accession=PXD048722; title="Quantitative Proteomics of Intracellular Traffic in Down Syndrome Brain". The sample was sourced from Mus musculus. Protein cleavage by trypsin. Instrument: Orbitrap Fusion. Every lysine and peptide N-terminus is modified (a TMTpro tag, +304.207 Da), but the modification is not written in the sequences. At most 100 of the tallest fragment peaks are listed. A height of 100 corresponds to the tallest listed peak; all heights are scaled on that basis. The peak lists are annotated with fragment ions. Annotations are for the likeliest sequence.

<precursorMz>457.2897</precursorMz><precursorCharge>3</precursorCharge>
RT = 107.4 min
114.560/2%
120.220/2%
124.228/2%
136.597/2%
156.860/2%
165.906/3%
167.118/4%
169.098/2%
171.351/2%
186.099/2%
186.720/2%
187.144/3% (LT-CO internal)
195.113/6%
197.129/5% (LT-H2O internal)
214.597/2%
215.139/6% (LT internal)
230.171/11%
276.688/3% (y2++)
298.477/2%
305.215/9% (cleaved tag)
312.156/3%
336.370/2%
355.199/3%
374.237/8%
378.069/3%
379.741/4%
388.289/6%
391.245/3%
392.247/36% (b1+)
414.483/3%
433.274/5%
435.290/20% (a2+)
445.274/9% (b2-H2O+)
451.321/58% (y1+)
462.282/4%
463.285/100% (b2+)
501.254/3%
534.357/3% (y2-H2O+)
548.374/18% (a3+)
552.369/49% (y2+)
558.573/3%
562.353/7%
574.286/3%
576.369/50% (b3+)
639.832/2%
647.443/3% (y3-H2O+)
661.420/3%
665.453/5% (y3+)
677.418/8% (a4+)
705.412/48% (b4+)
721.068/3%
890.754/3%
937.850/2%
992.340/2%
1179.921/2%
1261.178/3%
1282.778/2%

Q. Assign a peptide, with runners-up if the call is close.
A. SAIELTK
P(correct): 95%

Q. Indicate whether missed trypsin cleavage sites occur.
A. Missed sites: 0.

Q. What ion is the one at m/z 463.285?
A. m/z 463.285, ion b2+, the first 2 residues (SA), charge 1+.